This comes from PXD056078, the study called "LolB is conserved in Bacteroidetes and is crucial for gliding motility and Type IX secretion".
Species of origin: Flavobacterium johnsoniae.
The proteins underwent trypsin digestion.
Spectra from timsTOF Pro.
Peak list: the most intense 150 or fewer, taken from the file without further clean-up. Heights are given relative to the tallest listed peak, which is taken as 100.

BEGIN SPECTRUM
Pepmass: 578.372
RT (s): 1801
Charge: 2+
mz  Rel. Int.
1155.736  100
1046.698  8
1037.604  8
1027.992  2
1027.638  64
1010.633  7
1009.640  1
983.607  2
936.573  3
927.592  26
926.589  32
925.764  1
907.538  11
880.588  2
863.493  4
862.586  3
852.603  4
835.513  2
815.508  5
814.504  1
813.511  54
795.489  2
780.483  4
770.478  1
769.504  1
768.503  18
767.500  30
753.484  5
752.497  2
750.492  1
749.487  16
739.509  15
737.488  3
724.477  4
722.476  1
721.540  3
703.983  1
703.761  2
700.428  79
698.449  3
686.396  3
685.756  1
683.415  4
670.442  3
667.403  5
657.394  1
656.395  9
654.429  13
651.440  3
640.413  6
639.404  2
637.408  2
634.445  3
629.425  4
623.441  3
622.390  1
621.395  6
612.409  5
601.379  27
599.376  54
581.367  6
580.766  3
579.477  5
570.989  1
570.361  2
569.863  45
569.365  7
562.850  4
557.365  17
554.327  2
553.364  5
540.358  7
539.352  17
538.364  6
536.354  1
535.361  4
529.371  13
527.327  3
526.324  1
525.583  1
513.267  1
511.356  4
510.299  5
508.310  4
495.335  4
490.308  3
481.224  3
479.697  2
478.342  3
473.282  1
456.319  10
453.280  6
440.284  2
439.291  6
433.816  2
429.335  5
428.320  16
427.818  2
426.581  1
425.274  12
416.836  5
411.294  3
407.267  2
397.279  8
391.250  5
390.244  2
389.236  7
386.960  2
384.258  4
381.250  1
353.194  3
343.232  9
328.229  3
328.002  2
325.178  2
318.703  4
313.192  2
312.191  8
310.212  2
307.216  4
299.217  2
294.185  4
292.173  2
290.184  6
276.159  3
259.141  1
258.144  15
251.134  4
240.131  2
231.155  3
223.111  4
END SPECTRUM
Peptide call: KTLITPIIEK - 99%
Calculated monoisotopic mass: 1154.7275 Da
Peak labels: 258.144 y2-18; 276.159 y2; 312.191 int(ITP); 313.192 int(ITP) iso1; 318.703 b6-18(2+); 343.232 b3; 384.258 b7(2+); 389.236 y3; 425.274 int(LITP); 428.320 a4; 439.291 b4-17; 456.319 b4; 529.371 a5; 539.352 b5-18; 540.358 b5-18 iso1; 557.365 b5; 569.365 parent-18(2+); 569.863 parent-17(2+); 570.361 parent-17(2+) iso1; 581.367 y5-18; 599.376 y5; 654.429 b6; 700.428 y6; 739.509 a7; 749.487 b7-18; 750.492 b7-18 iso1; 767.500 b7; 768.503 b7 iso1; 769.504 b7 iso2; 795.489 y7-18; 813.511 y7; 862.586 b8-18; 880.588 b8; 926.589 y8; 927.592 y8 iso1; 1009.640 b9; 1010.633 y9-17; 1027.638 y9; 1155.736 parent